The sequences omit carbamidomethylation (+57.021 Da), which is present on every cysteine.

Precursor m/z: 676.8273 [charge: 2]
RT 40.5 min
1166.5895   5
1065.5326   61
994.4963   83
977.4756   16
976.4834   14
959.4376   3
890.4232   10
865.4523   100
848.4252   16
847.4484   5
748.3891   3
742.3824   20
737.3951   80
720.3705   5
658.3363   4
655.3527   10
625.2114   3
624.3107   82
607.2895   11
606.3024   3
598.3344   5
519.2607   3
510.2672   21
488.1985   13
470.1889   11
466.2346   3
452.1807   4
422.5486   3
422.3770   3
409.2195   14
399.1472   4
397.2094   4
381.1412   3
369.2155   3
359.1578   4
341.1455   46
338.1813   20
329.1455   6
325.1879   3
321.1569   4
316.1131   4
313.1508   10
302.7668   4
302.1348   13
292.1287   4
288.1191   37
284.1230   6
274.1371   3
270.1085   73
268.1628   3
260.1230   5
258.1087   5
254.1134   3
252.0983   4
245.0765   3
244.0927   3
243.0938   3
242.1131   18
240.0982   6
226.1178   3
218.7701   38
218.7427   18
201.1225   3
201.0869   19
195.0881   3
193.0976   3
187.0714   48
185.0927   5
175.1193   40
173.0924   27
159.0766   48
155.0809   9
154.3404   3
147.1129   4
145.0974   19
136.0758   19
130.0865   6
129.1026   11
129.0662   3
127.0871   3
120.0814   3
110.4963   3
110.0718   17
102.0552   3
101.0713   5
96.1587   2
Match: DATAEQINTAYR
ID confidence: very strong, 99%
Next best: n/a
PTMs: none
Elemental formula: C56H89N17O22
Monoisotopic mass: 1351.6368 Da
Error: +2.4 ppm
Cleavages seen: 10 of 11
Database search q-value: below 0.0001
Source protein: LD27406p (Dmel\CG8531, Q7K0W1)
Species: Drosophila melanogaster
Neutral mass: 1351.640 Da
Peak identities:
- 101.0713: immonium Q
- 102.0552: immonium E
- 136.0758: immonium Y
- 145.0974: internal AT-CO
- 155.0809: internal AT-H2O
- 159.0766: a2
- 173.0924: internal AT
- 175.1193: y1
- 187.0714: b2
- 201.0869: internal AE
- 240.0982: internal EQ-H2O
- 258.1087: internal EQ
- 260.1230: a3
- 270.1085: b3-H2O
- 284.1230: internal TAE-H2O
- 288.1191: b3
- 302.1348: internal TAE
- 321.1569: y2-NH3
- 329.1455: internal AEQ
- 338.1813: y2
- 341.1455: b4-H2O
- 359.1578: b4
- 409.2195: y3
- 470.1889: b5-H2O
- 488.1985: b5
- 510.2672: y4
- 606.3024: y5-H2O
- 607.2895: y5-NH3
- 624.3107: y5
- 720.3705: y6-NH3
- 737.3951: y6
- 847.4484: y7-H2O
- 848.4252: y7-NH3
- 865.4523: y7
- 976.4834: y8-H2O
- 977.4756: y8-NH3
- 994.4963: y8
- 1065.5326: y9
- 1166.5895: y10

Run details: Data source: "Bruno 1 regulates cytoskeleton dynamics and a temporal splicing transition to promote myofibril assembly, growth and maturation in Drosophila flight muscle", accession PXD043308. The origin of the sample is Drosophila melanogaster. The protease used was trypsin. Spectra were recorded on Q Exactive HF using HCD fragmentation.